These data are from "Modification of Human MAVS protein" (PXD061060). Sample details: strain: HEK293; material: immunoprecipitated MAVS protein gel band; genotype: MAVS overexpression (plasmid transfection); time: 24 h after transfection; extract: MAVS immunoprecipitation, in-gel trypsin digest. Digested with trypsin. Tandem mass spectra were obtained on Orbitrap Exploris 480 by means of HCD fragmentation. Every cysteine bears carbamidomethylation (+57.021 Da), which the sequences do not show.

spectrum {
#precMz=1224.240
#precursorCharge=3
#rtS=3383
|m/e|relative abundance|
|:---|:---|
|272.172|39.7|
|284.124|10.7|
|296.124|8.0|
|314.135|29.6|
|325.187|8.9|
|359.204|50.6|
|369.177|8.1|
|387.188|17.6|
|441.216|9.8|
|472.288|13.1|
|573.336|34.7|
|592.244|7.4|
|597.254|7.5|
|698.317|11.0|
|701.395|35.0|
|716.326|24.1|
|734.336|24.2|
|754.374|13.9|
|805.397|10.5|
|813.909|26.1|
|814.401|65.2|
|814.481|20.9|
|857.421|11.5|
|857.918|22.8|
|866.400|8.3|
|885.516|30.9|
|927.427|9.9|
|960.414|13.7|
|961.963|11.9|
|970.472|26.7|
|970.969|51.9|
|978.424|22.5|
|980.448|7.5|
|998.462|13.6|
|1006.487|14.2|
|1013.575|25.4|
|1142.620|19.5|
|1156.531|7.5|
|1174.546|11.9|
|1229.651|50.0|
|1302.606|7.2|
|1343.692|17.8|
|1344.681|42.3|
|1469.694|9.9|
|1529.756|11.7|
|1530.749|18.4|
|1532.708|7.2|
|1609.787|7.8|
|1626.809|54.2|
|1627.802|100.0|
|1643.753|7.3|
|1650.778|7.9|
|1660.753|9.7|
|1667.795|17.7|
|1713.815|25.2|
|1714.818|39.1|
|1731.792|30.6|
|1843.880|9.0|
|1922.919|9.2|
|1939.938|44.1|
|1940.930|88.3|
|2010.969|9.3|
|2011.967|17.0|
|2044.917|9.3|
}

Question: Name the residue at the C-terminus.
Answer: Arginine, R.

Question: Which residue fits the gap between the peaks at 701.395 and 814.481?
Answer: Taking the difference yields 113.086, in agreement with leucine or isoleucine (L/I), residue mass 113.084.

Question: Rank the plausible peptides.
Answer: EKEPSYPM[+15.9949]PVQETQAPESPGENSEQALQTLSPR (99%)

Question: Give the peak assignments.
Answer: 272.172 (y2) | 359.204 (y3) | 472.288 (y4) | 573.336 (y5) | 701.395 (y6) | 814.481 (y7) | 885.516 (y8) | 1013.575 (y9) | 1142.620 (y10) | 1229.651 (y11) | 1343.692 (y12) | 1529.756 (y14) | 1626.809 (y15) | 813.909 (y15++) | 857.421 (y16++) | 1939.938 (y18) | 970.472 (y18++) | 2010.969 (y19) | 387.188 (b3) | 734.336 (b6) | 978.424 (b8) | 1174.546 (b10) | 1302.606 (b11) | 716.326 (b12++) | 1532.708 (b13) | 1660.753 (b14) | 1731.792 (b15) | 866.400 (b15++) | 2044.917 (b18) | 1609.787 (y15-NH3) | 805.397 (y15-NH3++) | 1922.919 (y18-NH3) | 961.963 (y18-NH3++) | 369.177 (b3-H2O) | 960.414 (b8-H2O) | 1156.531 (b10-H2O) | 1667.795 (b15-CH4SO) | 284.124 (PGE internal) | 296.124 (EPS-H2O internal) | 314.135 (EPS internal) | 325.187 (PVQ internal) | 441.216 (PM[+15.9949]PV internal) | 592.244 (PSYPM[+15.9949] internal) | 597.254 (PESPGE internal) | 698.317 (PM[+15.9949]PVQE internal) | 857.918 (y16++ 13C) | 970.969 (y18++ 13C) | 1530.749 (y14 13C) | 1627.802 (y15 13C) | 1940.930 (y18 13C) | 2011.967 (y19 13C)

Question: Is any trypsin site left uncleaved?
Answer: The peptide has 1, after K2.

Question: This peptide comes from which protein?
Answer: Mitochondrial antiviral-signaling protein (MAVS, Q7Z434), residues 135 to 167.

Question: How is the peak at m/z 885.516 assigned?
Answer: m/z 885.516 is assigned as y8, that is, the last 8 residues (ALQTLSPR), charge 1+.

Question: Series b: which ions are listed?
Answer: b3, b6, b8, b10, b11, b12, b13, b14, b15 and b18.